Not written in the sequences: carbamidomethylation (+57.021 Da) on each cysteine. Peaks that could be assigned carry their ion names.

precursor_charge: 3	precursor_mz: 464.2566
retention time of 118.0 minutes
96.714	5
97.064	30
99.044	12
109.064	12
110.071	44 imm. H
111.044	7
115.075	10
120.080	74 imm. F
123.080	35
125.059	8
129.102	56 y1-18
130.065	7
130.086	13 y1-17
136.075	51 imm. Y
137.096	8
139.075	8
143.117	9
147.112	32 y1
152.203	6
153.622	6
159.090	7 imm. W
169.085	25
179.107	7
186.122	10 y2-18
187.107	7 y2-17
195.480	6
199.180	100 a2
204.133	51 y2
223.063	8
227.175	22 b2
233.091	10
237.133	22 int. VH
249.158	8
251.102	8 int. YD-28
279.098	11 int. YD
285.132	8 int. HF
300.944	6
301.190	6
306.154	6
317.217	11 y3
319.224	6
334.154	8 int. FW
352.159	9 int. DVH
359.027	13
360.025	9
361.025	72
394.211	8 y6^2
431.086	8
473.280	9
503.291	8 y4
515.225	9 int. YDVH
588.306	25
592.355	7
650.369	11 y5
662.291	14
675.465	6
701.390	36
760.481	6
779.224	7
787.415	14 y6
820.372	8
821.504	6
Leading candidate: LLYDVHFWIGK, almost certain
Modifications: none
Explained intensity: 55%
Bond coverage: 7 of 10
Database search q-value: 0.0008
Stretches of unproven order: Y3-V5

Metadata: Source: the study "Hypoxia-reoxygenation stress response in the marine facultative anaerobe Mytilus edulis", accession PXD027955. Sample organism: Mytilus edulis. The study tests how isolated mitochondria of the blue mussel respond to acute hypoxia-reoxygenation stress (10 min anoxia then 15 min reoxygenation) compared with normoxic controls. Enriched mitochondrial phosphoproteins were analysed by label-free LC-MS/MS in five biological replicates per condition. Sample conditions: material: digestive gland mitochondria; extract: phosphoprotein enrichment; treatment: hypoxia-reoxygenation (10 min anoxia, 15 min reoxygenation). Cleaved with trypsin. The experiment used Q Exactive as its mass spectrometer.